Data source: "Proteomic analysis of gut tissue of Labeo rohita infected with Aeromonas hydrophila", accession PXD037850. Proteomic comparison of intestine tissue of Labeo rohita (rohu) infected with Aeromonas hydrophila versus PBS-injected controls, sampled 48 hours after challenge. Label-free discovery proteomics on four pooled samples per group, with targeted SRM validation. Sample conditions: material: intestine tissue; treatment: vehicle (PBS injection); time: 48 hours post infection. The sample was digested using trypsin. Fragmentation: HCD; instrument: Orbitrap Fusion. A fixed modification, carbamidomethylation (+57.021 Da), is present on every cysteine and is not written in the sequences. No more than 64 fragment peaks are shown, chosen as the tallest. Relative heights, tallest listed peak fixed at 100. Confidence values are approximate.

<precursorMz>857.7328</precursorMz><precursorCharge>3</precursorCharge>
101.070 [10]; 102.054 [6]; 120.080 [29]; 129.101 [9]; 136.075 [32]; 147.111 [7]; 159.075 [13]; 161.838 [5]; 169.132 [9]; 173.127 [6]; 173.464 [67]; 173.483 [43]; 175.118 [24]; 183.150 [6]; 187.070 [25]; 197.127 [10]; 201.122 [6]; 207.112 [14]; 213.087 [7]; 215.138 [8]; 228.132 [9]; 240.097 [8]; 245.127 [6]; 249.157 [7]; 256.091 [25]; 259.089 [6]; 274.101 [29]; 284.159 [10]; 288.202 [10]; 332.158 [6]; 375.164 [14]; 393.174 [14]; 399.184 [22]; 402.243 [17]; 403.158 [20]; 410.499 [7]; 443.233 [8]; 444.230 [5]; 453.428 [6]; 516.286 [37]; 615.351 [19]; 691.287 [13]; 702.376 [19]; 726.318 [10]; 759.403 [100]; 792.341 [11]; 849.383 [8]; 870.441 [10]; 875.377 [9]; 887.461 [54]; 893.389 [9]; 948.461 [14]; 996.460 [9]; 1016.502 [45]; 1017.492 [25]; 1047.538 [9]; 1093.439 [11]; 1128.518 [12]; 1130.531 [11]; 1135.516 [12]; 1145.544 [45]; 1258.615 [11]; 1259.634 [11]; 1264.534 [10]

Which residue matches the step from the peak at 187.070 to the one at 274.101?
The two peaks differ by 87.031; this matches serine (S), residue mass 87.032.

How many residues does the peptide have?
Residue count: 23.

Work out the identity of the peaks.
* 101.070 = imm. Q
* 102.054 = imm. E
* 120.080 = imm. F
* 136.075 = imm. Y
* 159.075 = a2
* 169.132 = internal-PV-CO
* 175.118 = y1
* 187.070 = b2
* 197.127 = internal-PV
* 215.138 = internal-TL
* 228.132 = internal-NL
* 245.127 = internal-FP
* 256.091 = b3-H2O
* 259.089 = internal-EE
* 274.101 = b3
* 284.159 = internal-PVS
* 288.202 = y2
* 332.158 = internal-SFP
* 399.184 = internal-PVSD
* 402.243 = y3
* 403.158 = b4-H2O
* 444.230 = y8 2+
* 516.286 = y4
* 615.351 = y5
* 691.287 = internal-PVSDYE
* 702.376 = y6
* 759.403 = y7
* 870.441 = y8-NH3
* 887.461 = y8
* 1016.502 = y9
* 1093.439 = b10-H2O
* 1128.518 = y10-NH3
* 1145.544 = y10
* 1258.615 = y11

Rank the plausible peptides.
GESFPVSDYETTLEEQGSVNNLR - secure, 99%

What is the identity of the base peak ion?
The ion at m/z 759.403 is y7, corresponding to the last 7 residues (GSVNNLR), charge 1+.

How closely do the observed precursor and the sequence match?
Taking 857.7330 as the calculated m/z, the error equals -0.3 ppm.

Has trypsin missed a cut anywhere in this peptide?
It has none.

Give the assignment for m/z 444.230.
The identity of the m/z 444.230 peak is y8 2+: the last 8 residues (QGSVNNLR), charge 2+.